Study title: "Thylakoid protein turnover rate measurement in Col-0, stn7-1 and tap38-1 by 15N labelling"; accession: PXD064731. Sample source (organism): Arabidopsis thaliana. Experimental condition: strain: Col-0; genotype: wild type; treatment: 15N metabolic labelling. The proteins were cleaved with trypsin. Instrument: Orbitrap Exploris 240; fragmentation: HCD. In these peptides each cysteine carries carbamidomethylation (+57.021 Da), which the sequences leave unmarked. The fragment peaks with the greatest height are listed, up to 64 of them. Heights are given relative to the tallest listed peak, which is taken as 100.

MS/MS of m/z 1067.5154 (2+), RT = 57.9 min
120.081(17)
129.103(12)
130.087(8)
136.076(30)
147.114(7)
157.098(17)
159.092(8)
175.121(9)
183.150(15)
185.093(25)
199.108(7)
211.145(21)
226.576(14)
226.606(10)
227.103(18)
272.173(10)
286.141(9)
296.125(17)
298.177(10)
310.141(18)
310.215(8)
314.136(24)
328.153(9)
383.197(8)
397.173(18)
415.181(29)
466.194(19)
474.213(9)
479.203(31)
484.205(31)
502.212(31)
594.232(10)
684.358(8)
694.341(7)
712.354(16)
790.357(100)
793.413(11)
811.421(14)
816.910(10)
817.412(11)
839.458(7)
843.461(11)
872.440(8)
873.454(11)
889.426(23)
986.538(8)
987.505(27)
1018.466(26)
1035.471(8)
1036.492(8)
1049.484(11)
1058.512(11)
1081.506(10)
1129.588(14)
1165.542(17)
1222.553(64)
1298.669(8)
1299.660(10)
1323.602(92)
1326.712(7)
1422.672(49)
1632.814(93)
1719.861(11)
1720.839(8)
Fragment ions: 175.12 y1 | 479.20 y4 | 594.23 y5 | 790.36 y7 | 889.43 y8 | 1018.47 y9 | 1165.54 y10 | 1222.55 y11 | 1323.60 y12 | 1422.67 y13 | 1632.81 y15 | 816.91 y15^2 | 1719.86 y16 | 185.09 b2 | 314.14 b3 | 415.18 b4 | 502.21 b5 | 712.35 b7 | 811.42 b8 | 296.13 b3-H2O | 397.17 b4-H2O | 484.21 b5-H2O | 694.34 b7-H2O | 793.41 b8-H2O | 157.10 a2 | 286.14 a3 | 684.36 a7 | 1058.51 p-H2O^2 | 183.15 int. PI-CO | 199.11 int. PE-CO | 211.15 int. PI | 227.10 int. PE | 298.18 int. SPI | 310.14 int. PET-H2O | 310.22 int. PIV | 328.15 int. PET | 120.08 imm(F) | 817.41 y15^2 iso1
Ranking: {"SPETSPIVTGFEVPVDCSGR": "almost certain"}
Modifications: only the fixed ones
Error: +5.3 ppm
Intensity explained: 76%
Cleavages seen: 14 of 19
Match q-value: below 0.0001
Observed mass: 2133.016 Da
Stretches of unproven order: S1-P2, P6-I7, P14-V15, C17-G19